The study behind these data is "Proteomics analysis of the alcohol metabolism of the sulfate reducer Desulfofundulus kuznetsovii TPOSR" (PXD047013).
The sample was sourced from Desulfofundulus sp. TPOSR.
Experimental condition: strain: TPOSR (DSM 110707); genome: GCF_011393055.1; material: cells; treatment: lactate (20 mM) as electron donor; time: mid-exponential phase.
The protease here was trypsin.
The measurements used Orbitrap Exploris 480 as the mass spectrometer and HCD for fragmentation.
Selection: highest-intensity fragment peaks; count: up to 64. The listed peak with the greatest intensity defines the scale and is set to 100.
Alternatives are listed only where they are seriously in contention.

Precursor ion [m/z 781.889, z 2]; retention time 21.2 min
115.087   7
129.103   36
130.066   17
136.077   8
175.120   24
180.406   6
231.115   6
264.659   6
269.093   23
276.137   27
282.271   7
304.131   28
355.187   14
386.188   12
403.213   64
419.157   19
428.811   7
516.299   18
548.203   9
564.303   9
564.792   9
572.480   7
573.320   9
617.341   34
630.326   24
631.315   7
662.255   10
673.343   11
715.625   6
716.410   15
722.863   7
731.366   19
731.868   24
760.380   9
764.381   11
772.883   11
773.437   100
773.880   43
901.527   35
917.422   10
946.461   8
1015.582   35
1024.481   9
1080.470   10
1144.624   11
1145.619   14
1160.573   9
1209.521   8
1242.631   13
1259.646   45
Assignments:
175.120: y1
403.213: y3
516.299: y4
617.341: y5
716.410: y6
773.437: y7
901.527: y8
1015.582: y9
1144.624: y10
1259.646: y11
630.326: y11++
731.366: y12++
304.131: b2
419.157: b3
548.203: b4
662.255: b5
1160.573: b10
386.188: y3-NH3
564.303: y10-NH3++
1242.631: y11-NH3
276.137: a2
772.883: prec-H2O++
731.868: y12++ 13C
1145.619: y10 13C
Likeliest peptide: TW[Oxidation]DENKGVTLPMR
How sure: 90%
Other candidates: nothing close
PTMs: oxidation on W2
Calculated mass: 1561.7559 Da
Bond coverage: 11 of 12
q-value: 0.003
Residues the ladder does not order: P11-M12